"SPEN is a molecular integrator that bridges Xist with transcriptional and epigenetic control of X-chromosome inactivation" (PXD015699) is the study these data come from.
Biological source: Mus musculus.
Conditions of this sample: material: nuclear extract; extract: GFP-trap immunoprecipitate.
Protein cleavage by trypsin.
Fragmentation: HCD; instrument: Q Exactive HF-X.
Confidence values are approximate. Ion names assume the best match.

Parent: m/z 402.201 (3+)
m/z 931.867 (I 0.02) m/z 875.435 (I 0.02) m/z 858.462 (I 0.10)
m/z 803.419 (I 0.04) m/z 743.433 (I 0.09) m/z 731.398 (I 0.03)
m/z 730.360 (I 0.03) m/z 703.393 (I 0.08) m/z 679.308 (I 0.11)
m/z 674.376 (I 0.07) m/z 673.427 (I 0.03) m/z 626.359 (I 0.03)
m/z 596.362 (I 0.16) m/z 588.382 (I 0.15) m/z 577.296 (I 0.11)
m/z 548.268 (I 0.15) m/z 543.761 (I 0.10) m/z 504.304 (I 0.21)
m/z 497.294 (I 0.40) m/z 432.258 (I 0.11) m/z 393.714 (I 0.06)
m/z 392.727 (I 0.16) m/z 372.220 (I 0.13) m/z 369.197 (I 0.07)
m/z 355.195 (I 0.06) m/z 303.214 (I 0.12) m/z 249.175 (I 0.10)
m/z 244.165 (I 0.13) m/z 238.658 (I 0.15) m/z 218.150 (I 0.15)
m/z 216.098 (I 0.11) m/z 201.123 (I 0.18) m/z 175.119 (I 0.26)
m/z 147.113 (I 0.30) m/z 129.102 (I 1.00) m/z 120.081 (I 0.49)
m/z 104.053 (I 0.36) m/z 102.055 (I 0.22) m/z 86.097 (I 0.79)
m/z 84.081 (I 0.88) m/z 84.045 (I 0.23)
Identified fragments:
- 147.113: y(1) +K
- 303.214: y(2) +R
- 497.294: y(4) +GH
- 596.362: y(5) +V
- 743.433: y(6) +F
- 372.220: y(6)^2+
- 858.462: y(7) +D
- 216.098: b(2) +TN
- 129.102: y(1)-H2O
- 543.761: y(9)-NH3^2+
- 84.081: imm(K-NH3)
- 104.053: imm(M)
- 120.081: imm(F)
Best hit: TNMDFVGHRK [99%]
Chemical formula: C51H81N17O15S
Monoisotopic mass: 1203.5819 Da
Matched intensity: 53%
Cleavages seen: 7 of 9
From protein: Protein HIRA (Hira, Q61666)
Protein positions: 260-269
Observed mass: 1203.581 Da
Order taken from the database: T1-N2, G7-H8